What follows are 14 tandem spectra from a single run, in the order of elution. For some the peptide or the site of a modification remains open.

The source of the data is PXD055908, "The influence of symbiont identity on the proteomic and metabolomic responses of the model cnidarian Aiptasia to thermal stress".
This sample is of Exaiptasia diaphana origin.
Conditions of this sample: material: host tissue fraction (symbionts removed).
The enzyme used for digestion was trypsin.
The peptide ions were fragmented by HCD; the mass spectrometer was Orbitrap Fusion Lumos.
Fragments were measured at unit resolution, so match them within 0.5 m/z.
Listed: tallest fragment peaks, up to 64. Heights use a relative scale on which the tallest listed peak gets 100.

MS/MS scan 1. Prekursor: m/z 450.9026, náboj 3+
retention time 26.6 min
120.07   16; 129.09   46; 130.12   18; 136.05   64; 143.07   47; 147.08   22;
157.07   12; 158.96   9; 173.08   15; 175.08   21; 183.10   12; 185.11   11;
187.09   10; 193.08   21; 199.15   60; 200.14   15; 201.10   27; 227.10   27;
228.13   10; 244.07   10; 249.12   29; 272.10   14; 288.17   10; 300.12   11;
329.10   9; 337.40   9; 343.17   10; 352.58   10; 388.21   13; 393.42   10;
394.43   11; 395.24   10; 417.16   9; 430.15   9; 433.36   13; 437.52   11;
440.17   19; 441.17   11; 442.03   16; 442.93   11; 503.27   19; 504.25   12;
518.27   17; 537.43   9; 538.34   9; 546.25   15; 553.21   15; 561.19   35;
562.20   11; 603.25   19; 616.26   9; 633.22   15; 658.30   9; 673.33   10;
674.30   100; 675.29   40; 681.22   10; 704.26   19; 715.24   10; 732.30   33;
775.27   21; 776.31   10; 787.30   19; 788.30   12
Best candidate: YLAEVAAGDE[Carbamidomethyl]KK, probability 40%; YLAEVAAGD[Carbamidomethyl]EKK, probability 25%; YLAEVAAGDEK[Carbamidomethyl]K, probability 5%
Neutral mass: 1349.686 Da
Peaks accounted for for the leading candidate:
147.08 → y_1
633.22 → y_5
704.26 → y_6
352.58 → y_6++
129.09 → y_1-H2O
249.12 → a_2
388.21 → y_7++ or b_8++
775.27 → y_7 or b_8
136.05 → imm Y

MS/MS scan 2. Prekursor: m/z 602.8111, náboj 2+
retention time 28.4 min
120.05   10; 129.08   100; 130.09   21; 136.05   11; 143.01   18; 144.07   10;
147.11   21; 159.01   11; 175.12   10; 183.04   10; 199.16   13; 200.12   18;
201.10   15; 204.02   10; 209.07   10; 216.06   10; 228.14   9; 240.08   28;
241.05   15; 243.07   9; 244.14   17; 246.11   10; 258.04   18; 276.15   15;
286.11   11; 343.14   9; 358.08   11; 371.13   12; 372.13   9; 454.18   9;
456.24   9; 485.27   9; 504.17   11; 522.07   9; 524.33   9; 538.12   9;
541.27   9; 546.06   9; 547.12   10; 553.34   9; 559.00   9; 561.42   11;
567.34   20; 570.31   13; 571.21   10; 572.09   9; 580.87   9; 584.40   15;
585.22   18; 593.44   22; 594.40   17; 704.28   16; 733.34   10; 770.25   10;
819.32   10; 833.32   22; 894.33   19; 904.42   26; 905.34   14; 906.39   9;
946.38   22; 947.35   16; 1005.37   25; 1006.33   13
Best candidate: EKIEAELDEK via the M+1 peak, probability 99%
Matched intensity: 33% | Neutral mass: 1203.608 Da (M+1 peak)
Peaks accounted for:
147.11 → y_1
276.15 → y_2
504.17 → y_4
704.28 → y_6
833.32 → y_7
946.38 → y_8
258.04 → b_2
371.13 → b_3
129.08 → y_1-H2O
240.08 → b_2-H2O
343.14 → a_3
593.44 → precursor-H2O++
947.35 → y_8 isotope

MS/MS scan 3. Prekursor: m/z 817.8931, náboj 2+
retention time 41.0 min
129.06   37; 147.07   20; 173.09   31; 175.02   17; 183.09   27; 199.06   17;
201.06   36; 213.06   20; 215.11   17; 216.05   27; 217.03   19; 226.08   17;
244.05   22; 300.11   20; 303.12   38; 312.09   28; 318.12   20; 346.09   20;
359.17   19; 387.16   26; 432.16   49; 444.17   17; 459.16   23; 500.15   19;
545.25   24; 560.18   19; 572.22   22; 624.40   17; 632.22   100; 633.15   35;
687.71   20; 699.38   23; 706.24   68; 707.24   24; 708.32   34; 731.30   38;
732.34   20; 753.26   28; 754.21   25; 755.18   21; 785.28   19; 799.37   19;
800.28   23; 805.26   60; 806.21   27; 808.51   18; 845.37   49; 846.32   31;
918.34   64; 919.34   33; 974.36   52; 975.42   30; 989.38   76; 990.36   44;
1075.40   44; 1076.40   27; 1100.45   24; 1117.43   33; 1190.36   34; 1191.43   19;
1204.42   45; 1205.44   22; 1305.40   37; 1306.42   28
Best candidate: LSETSQALVDEEE[Carbamidomethyl]K, probability 20%; LSETSQALVDEE[Carbamidomethyl]EK, probability 20%; LSETSQALVDE[Carbamidomethyl]EEK, probability 20%; LSETSQALVD[Carbamidomethyl]EEEK, probability 15%
Neutral mass: 1633.772 Da
Peaks accounted for for the leading candidate:
147.07 → y_1
706.24 → y_5
805.26 → y_6
918.34 → y_7
989.38 → y_8
1117.43 → y_9
1204.42 → y_10
1305.40 → y_11
201.06 → b_2
129.06 → y_1-H2O
444.17 → y_3-H2O
1100.45 → y_9-NH3
183.09 → b_2-H2O
312.09 → b_3-H2O
500.15 → b_5-H2O
173.09 → a_2
707.24 → y_5 isotope
806.21 → y_6 isotope
919.34 → y_7 isotope
990.36 → y_8 isotope
1205.44 → y_10 isotope
1306.42 → y_11 isotope

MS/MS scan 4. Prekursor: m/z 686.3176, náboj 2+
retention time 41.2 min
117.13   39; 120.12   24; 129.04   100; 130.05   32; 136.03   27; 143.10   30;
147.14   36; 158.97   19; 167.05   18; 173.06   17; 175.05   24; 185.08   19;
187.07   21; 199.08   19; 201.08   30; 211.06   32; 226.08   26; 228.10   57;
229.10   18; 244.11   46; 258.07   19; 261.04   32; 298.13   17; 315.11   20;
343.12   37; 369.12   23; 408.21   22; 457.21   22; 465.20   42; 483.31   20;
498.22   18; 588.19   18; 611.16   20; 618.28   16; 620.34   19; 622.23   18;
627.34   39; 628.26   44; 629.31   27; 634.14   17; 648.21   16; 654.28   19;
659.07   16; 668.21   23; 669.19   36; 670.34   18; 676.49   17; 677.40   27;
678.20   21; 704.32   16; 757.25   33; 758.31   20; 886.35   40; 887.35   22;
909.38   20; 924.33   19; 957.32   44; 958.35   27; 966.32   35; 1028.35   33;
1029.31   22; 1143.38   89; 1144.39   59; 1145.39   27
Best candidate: VQDAAEEYGFNK via the M+1 peak, probability 99%
Matched intensity: 50% | Neutral mass: 1370.621 Da (M+1 peak)
Peaks accounted for:
147.14 → y_1
261.04 → y_2
408.21 → y_3
465.20 → y_4
628.26 → y_5
757.25 → y_6
886.35 → y_7
957.32 → y_8
1028.35 → y_9
1143.38 → y_10
228.10 → b_2
343.12 → b_3
129.04 → y_1-H2O
611.16 → y_5-NH3
211.06 → b_2-NH3
315.11 → a_3
457.21 → a_5
120.12 → imm F
136.03 → imm Y
758.31 → y_6 isotope
887.35 → y_7 isotope
958.35 → y_8 isotope
1029.31 → y_9 isotope
1144.39 → y_10 isotope

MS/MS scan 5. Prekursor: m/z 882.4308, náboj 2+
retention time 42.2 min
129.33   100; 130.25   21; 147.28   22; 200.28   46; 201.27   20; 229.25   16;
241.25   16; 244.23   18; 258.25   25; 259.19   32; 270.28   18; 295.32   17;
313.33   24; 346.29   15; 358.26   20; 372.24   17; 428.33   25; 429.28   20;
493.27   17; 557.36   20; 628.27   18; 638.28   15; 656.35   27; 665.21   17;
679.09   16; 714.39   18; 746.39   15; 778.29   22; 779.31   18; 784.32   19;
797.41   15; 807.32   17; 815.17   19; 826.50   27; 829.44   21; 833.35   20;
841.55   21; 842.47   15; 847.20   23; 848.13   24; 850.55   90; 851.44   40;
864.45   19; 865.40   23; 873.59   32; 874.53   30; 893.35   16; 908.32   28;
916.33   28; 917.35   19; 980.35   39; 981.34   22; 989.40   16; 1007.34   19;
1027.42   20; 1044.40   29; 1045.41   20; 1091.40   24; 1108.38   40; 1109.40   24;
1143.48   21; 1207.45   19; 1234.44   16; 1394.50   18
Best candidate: AKLDEVQSDLD[Carbamidomethyl]M[Oxidation]AQK, probability 75%
Neutral mass: 1762.847 Da
Peaks accounted for:
147.28 → y_1
346.29 → y_3
493.27 → y_4
665.21 → y_5
778.29 → y_6
893.35 → y_7
980.35 → y_8
1108.38 → y_9
1207.45 → y_10
847.20 → y_14++
200.28 → b_2
313.33 → b_3
428.33 → b_4
557.36 → b_5
656.35 → b_6
784.32 → b_7
258.25 → y_2-NH3
1091.40 → y_9-NH3
295.32 → b_3-H2O
638.28 → b_6-H2O
129.33 → y_1-H2O or y_2-H2O++
873.59 → precursor-H2O++
981.34 → y_8 isotope
1109.40 → y_9 isotope

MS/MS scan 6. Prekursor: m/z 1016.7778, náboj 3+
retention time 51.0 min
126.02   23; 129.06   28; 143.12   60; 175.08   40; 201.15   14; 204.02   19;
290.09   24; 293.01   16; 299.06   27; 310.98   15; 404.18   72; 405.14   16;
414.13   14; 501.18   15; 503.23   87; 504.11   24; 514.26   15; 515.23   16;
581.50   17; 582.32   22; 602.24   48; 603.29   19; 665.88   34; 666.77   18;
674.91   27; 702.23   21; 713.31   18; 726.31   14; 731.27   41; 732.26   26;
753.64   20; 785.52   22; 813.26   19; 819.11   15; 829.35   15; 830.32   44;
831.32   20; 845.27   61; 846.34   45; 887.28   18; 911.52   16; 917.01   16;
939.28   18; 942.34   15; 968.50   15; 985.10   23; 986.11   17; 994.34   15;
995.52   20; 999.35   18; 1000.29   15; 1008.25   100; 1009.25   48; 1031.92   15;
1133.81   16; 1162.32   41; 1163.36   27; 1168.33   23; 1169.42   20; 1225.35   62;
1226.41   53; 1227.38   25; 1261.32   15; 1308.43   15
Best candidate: [Carbamidomethyl]-IKDSSNQGC[Carbamidomethyl]DVSLQSM[Oxidation]GC[Carbamidomethyl]YNEVVNDR, probability 65%
Neutral mass: 3047.312 Da
Peaks accounted for:
175.08 → y_1
290.09 → y_2
404.18 → y_3
503.23 → y_4
602.24 → y_5
731.27 → y_6
845.27 → y_7
1008.25 → y_8
1168.33 → y_9
1225.35 → y_10
299.06 → b_2
414.13 → b_3
501.18 → b_4
702.23 → b_6
830.32 → b_7
887.28 → b_8
1162.32 → b_10
1261.32 → b_11
674.91 → b_12++
713.31 → y_6-H2O
813.26 → b_7-NH3
143.12 → a_1
405.14 → y_3 isotope
504.11 → y_4 isotope
603.29 → y_5 isotope
831.32 → b_7 isotope
1009.25 → y_8 isotope
1163.36 → b_10 isotope
1169.42 → y_9 isotope
1226.41 → y_10 isotope

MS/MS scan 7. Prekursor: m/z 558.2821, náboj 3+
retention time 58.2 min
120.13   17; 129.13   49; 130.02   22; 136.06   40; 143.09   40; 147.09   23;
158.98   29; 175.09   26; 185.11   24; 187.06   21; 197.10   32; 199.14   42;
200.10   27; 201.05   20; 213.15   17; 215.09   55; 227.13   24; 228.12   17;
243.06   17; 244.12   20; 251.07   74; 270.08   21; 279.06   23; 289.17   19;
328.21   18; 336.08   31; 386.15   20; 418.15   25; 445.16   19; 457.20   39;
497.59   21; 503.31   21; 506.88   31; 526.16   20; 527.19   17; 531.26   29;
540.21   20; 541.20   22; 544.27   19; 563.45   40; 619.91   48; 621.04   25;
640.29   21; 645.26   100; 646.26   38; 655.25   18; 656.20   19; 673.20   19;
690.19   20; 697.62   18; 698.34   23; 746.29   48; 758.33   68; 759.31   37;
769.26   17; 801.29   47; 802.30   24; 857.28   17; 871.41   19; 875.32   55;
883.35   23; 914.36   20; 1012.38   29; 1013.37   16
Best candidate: DYGVLLENEGH[Carbamidomethyl]TLR, probability 60%; DYGVLLENE[Carbamidomethyl]GHTLR, probability 5%
Neutral mass: 1671.824 Da
Peaks accounted for for the leading candidate:
175.09 → y_1
640.29 → y_5
769.26 → y_6
883.35 → y_7
1012.38 → y_8
506.88 → y_8++
563.45 → y_9++
619.91 → y_10++
698.34 → y_12++
279.06 → b_2
336.08 → b_3
270.08 → y_2-H2O
251.07 → a_2
136.06 → imm Y
1013.37 → y_8 isotope

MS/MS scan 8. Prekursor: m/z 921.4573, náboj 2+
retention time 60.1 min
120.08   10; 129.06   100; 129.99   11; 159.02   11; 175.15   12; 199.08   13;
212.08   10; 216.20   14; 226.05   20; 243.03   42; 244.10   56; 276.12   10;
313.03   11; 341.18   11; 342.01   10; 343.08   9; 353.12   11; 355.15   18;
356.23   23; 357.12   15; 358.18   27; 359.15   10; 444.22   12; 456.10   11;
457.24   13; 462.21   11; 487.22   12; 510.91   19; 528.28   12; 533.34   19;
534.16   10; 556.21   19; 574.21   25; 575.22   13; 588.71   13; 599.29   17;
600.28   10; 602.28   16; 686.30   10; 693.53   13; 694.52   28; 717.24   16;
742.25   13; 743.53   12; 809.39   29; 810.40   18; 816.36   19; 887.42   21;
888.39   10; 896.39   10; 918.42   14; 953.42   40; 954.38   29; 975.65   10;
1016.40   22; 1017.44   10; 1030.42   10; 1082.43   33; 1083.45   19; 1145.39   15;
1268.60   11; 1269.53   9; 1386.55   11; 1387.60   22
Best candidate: [Carbamidomethyl]-VSENSWEGSPIAAVNPK, probability 50%; VSE[Carbamidomethyl]NSWEGSPIAAVNPK, probability 20%
Neutral mass: 1840.900 Da
Peaks accounted for for the leading candidate:
358.18 → y_3
457.24 → y_4
528.28 → y_5
599.29 → y_6
809.39 → y_8
896.39 → y_9
953.42 → y_10
1082.43 → y_11
1268.60 → y_12
487.22 → b_4
574.21 → b_5
226.05 → b_2-H2O
355.15 → b_3-H2O
556.21 → b_5-H2O
742.25 → b_6-H2O
1016.40 → b_9-NH3
129.06 → a_1
216.20 → a_2
244.10 → y_2 or b_2
159.02 → imm W
810.40 → y_8 isotope
954.38 → y_10 isotope
1017.44 → b_9-NH3 isotope
1083.45 → y_11 isotope
1269.53 → y_12 isotope

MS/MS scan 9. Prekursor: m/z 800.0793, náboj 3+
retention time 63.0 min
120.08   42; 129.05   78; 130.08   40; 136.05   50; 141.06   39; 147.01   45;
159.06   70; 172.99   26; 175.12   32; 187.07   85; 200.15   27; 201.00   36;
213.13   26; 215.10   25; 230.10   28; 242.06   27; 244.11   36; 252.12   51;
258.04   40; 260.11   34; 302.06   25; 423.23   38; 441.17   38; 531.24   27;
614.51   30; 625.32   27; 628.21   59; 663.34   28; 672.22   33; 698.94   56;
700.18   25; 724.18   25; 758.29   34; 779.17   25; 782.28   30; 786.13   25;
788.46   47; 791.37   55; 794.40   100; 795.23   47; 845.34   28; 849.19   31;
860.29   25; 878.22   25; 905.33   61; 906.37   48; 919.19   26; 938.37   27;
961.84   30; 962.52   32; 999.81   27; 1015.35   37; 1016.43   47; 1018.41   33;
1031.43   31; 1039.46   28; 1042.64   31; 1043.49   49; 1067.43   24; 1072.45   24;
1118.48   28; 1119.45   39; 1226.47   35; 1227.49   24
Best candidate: unidentified
Neutral mass: 2397.216 Da

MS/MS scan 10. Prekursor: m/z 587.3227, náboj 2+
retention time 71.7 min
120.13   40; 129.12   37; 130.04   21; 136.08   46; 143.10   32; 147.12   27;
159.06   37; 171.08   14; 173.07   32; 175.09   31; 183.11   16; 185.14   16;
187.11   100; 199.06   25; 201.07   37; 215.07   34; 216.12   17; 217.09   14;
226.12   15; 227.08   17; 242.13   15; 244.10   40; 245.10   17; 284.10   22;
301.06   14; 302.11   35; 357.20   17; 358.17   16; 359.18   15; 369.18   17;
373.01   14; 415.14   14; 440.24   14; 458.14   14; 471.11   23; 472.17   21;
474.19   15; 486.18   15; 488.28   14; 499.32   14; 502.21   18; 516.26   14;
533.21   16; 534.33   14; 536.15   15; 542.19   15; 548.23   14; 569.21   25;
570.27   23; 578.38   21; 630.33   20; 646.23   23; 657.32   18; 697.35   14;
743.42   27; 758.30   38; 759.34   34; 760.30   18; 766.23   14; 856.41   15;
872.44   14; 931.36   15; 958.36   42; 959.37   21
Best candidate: DVSLTWNLPK via the M+1 peak, probability 99%
Matched intensity: 38% | Neutral mass: 1172.631 Da (M+1 peak)
Peaks accounted for:
147.12 → y_1
244.10 → y_2
357.20 → y_3
471.11 → y_4
657.32 → y_5
758.30 → y_6
958.36 → y_8
215.07 → b_2
302.11 → b_3
415.14 → b_4
516.26 → b_5
129.12 → y_1-H2O
226.12 → y_2-H2O
227.08 → y_2-NH3
284.10 → b_3-H2O
187.11 → a_2
159.06 → imm W
959.37 → y_8 isotope

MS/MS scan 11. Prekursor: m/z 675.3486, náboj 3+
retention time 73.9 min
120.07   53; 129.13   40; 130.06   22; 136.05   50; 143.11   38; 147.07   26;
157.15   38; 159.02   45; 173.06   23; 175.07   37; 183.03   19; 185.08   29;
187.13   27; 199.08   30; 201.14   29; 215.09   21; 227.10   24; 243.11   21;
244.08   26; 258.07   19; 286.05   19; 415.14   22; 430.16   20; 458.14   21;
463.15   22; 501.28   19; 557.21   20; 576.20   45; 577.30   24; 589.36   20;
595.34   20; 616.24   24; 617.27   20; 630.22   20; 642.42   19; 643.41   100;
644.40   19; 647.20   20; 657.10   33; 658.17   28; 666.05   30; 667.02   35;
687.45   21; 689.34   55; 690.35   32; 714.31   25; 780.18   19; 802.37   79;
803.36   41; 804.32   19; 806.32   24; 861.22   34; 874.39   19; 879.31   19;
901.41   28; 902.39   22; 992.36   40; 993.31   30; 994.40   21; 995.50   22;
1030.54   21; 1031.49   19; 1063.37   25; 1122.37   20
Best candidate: ALTEEFSTNEVLINSVEK via the M+1 peak, probability 99%
Matched intensity: 32% | Neutral mass: 2023.024 Da (M+1 peak)
Peaks accounted for:
147.07 → y_1
576.20 → y_5
689.34 → y_6
802.37 → y_7
901.41 → y_8
1030.54 → y_9
667.02 → y_12++
185.08 → b_2
286.05 → b_3
415.14 → b_4
879.31 → b_8
1122.37 → b_10
874.39 → b_16++
157.15 → a_2
258.07 → a_3 or y_2-H2O
120.07 → imm F
690.35 → y_6 isotope
803.36 → y_7 isotope

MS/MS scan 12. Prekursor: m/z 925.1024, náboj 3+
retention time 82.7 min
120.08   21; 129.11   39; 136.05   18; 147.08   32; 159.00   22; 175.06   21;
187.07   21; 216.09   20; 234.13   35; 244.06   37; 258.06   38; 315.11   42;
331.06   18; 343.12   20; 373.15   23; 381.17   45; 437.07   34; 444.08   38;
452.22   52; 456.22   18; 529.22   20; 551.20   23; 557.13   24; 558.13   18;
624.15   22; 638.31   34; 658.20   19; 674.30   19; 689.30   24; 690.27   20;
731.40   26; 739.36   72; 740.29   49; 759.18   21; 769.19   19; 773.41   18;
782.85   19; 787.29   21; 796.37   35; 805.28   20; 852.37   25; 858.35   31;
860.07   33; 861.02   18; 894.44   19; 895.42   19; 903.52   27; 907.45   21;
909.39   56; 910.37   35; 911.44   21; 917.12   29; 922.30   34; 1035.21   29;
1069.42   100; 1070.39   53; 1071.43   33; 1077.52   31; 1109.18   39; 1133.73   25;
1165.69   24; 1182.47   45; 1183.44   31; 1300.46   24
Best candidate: ADQELTM[Oxidation]YSH[Carbamidomethyl]DNIIC[Carbamidomethyl]GITSVAFSK, probability 50%; ADQELTM[Oxidation]YSHD[Carbamidomethyl]NIIC[Carbamidomethyl]GITSVAFSK, probability 20%
Neutral mass: 2772.285 Da
Peaks accounted for for the leading candidate:
147.08 → y_1
234.13 → y_2
381.17 → y_3
452.22 → y_4
551.20 → y_5
638.31 → y_6
739.36 → y_7
852.37 → y_8
909.39 → y_9
1069.42 → y_10
1182.47 → y_11
860.07 → y_15++
903.52 → y_16++
1109.18 → y_19++
1165.69 → y_20++
187.07 → b_2
315.11 → b_3
444.08 → b_4
557.13 → b_5
658.20 → b_6
805.28 → b_7
796.37 → b_13++
129.11 → y_1-H2O
216.09 → y_2-H2O
894.44 → y_16-H2O++
159.00 → a_2
529.22 → a_5
787.29 → b_7-H2O or b_13-H2O++
120.08 → imm F
136.05 → imm Y
910.37 → y_9 isotope
1070.39 → y_10 isotope
1183.44 → y_11 isotope

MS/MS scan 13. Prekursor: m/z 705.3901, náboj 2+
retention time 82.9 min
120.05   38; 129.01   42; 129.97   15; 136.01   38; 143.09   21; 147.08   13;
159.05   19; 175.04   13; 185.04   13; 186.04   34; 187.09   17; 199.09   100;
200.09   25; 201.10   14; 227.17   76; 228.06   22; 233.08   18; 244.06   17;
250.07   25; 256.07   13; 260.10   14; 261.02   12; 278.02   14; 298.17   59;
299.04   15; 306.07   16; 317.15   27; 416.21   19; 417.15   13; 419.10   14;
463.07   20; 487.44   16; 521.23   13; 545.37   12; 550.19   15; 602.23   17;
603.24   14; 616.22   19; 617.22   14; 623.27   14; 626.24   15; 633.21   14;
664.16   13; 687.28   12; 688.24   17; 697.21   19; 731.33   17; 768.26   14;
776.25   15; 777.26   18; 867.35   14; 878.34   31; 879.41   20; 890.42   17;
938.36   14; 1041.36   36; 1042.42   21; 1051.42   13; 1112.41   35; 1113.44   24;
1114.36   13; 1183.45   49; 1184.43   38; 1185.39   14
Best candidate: LLAAYFE[Carbamidomethyl]EVGKL, probability 45%; LLAAYFEE[Carbamidomethyl]VGKL, probability 30%
Neutral mass: 1408.766 Da
Peaks accounted for for the leading candidate:
260.10 → y_2
317.15 → y_3
416.21 → y_4
545.37 → y_5
731.33 → y_6
878.34 → y_7
1041.36 → y_8
521.23 → y_8++
1112.41 → y_9
1183.45 → y_10
227.17 → b_2
298.17 → b_3
199.09 → a_2
120.05 → imm F
136.01 → imm Y
879.41 → y_7 isotope
1042.42 → y_8 isotope
1113.44 → y_9 isotope
1184.43 → y_10 isotope

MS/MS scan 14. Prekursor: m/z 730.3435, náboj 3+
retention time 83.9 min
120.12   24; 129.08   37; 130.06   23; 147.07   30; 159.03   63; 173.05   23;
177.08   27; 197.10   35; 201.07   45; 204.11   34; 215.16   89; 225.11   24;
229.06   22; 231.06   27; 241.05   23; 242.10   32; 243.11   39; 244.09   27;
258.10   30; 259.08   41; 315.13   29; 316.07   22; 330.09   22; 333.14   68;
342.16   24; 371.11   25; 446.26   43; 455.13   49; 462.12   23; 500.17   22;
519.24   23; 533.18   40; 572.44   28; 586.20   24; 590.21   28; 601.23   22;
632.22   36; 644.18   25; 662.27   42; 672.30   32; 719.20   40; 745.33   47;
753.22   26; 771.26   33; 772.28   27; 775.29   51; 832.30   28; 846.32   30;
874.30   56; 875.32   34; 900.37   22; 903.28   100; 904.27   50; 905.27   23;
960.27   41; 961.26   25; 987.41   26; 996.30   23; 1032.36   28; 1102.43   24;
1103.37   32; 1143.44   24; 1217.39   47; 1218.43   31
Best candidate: no peptide assigned
Neutral mass: 2188.009 Da